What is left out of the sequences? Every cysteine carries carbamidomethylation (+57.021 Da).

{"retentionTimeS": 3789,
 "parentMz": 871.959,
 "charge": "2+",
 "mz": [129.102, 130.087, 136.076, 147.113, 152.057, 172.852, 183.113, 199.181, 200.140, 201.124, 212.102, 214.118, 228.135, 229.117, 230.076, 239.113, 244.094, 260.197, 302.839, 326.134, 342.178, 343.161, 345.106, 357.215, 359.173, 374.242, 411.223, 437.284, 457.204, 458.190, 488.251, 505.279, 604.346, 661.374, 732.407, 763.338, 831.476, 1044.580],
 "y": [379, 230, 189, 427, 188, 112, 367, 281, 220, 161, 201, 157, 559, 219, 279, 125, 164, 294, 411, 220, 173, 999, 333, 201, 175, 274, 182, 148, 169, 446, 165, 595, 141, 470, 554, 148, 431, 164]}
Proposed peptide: LNDLDQNVVAGVMNLK
Confidence: confident
PTMs: none
Chemical formula: C74H127N21O25S
Intensity explained: 75%
Source protein: Endochitinase-like (PROFUN_04378, A0A2P6NHT2)
Protein positions: 337-352
Taxon: Planoprotostelium fungivorum
Neutral mass: 1741.903 Da
Residues the ladder does not order: L1-N2, L4-Q6, N7-V8
Assignments:
ion	m/z
y1	147.113
y2	260.197
y3	374.242
y4	505.279
y5	604.346
y6	661.374
y7	732.407
y8	831.476
y10	1044.580
b2	228.135
b3	343.161
y1-18	129.102
y1-17	130.087
y3-17	357.215
y4-17	488.251
b3-17	326.134
a2	200.140
DL-28 internal	201.124
NV internal	214.118
DL internal	229.117
ND internal	230.076
DQ internal	244.094
QNV internal	342.178
MNL internal	359.173
DQNV internal	457.204
NDLD internal	458.190

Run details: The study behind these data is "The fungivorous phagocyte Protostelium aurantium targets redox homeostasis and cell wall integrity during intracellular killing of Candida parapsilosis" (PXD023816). The study covers Lodderomyces parapsilosis and Planoprotostelium fungivorum. Recorded for this sample: material: amoeba trophozoite cytoplasmic granules; medium: 2 mM phosphate buffer with Candida parapsilosis as food; extract: 2% acetic acid extract of membrane pellet, 10 kDa concentrated. Cleaved with trypsin. The mass spectrometer used for acquisition was Q Exactive HF.